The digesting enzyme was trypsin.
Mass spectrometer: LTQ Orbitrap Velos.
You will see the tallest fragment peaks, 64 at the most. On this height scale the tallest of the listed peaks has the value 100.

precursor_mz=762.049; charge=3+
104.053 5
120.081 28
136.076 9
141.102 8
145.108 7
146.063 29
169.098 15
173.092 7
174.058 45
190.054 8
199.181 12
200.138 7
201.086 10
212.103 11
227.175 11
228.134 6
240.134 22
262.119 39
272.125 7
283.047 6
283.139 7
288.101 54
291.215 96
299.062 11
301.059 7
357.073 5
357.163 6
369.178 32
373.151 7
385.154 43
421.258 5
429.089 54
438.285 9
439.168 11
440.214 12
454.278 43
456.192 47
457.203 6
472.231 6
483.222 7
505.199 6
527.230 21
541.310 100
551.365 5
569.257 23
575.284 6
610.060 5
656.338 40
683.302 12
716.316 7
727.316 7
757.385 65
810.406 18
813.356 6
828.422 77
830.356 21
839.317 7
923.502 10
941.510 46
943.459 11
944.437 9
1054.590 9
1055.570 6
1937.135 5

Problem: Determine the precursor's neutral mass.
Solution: By the relation M = (m/z − 1.00728) × 3, M is 2283.125 Da.

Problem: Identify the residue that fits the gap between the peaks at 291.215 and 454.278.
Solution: Observed difference: 163.063. Matching residue: tyrosine (Y). Residue mass: 163.063.

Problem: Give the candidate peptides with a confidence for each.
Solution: {"(ac)-MNPAAEAEFNILLATDSYK(itraq4)": "secure"}

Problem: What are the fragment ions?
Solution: immonium M (104.053), immonium F (120.081), immonium Y (136.076), int(PA-CO) (141.102), cleaved tag (145.108), a1 (146.063), int(PA) (169.098), int(AT) (173.092), b1 (174.058), int(IL-CO) (199.181), int(NI-CO) (200.138), int(AE) (201.086), int(NP) (212.103), int(IL) (227.175), int(NI) (228.134), int(PAA) (240.134), int(FN) (262.119), int(AAE) (272.125), int(NPA) (283.139), b2 (288.101), y1 (291.215), a3 (357.163), int(PAAE) (369.178), b3 (385.154), b4-NH3 (439.168), int(PAAEA) (440.214), y2 (454.278), b4 (456.192), b5 (527.230), y3 (541.310), int(PAAEAE) (569.257), y4 (656.338), y5 (757.385), y6-H2O (810.406), y6 (828.422), b8-NH3 (839.317), y7-H2O (923.502), y7 (941.510), y8 (1054.590)

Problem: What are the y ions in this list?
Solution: y1, y2, y3, y4, y5, y6, y7 and y8.

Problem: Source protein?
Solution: Nicotinamide phosphoribosyltransferase (NAMPT, P43490), residues 1 to 19.

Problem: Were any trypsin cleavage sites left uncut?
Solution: No, none.

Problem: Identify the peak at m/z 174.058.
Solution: m/z 174.058 is assigned as b1, that is, the first residue (M), charge 1+.